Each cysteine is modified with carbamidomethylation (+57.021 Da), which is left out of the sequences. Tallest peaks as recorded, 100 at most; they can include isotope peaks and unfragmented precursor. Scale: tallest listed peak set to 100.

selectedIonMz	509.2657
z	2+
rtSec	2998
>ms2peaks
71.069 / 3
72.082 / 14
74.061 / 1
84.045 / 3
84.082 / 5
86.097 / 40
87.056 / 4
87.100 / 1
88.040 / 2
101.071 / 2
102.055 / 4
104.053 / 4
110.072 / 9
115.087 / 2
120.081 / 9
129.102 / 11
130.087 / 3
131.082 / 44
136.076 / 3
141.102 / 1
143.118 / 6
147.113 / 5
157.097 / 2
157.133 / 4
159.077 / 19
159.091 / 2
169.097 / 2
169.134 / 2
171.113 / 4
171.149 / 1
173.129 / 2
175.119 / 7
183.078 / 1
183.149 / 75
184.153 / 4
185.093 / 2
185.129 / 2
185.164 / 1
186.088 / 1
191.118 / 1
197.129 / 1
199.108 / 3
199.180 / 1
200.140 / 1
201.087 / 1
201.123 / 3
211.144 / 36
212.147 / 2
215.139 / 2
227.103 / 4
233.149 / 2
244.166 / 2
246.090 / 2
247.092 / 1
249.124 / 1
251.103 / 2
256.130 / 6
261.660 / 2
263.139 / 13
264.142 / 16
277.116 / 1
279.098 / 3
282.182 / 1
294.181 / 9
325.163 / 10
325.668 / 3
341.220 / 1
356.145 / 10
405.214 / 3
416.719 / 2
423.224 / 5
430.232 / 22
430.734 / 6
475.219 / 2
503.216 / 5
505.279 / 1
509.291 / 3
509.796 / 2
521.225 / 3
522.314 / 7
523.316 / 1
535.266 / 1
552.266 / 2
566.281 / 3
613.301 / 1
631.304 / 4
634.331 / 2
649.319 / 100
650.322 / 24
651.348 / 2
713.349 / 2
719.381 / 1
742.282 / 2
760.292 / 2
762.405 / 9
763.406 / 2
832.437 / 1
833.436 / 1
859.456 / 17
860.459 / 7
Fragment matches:
Imm-E-H2O: 84.045
Imm-K-NH3: 84.082
Imm-L/I: 86.097
Imm-L/I 13C: 87.100
Imm-E: 102.055
Imm-F: 120.081
y1-H2O: 129.102
y1-NH3: 130.087
a2: 131.082
AP-CO internal: 141.102
y1: 147.113
b2: 159.077
AP internal: 169.097
PL-CO internal: 183.149
PL-CO internal 13C: 184.153
PE-CO internal: 199.108
PL internal: 211.144
PL internal 13C: 212.147
PE internal: 227.103
EF-CO internal: 249.124
b3: 256.130
EF internal: 277.116
APL internal: 282.182
y2: 294.181
y5^2: 325.163
y5^2 13C: 325.668
PEE internal: 356.145
y3-H2O: 405.214
y3: 423.224
y7^2: 430.232
y7^2 13C: 430.734
PEEF internal: 503.216
y4: 552.266
PLPEE internal: 566.281
y5-H2O: 631.304
y5: 649.319
y5 13C: 650.322
PLPEEF internal: 713.349
y6: 762.405
y6 13C: 763.406
y7: 859.456
y7 13C: 860.459
Interpretation: SAPLPEEFK - very strong
Modifications: none
Molecular formula: C47H72N10O15
Calculated mass: 1016.5179 Da
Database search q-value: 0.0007
Protein: Ribonuclease E (rne, A0A3G8M574)
Protein positions: 882-890
Precursor neutral mass: 1016.517 Da
Stretches of unproven order: S1-A2

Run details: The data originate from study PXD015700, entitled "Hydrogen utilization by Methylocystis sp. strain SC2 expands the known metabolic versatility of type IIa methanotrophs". Material from Methylocystis hydrogenophila was analysed. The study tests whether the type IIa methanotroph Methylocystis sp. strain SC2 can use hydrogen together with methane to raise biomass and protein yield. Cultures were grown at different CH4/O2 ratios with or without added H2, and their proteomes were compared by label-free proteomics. Recorded for this sample: strain: SC2; material: cells. Digestion of the proteins employed trypsin. Spectra from Q Exactive.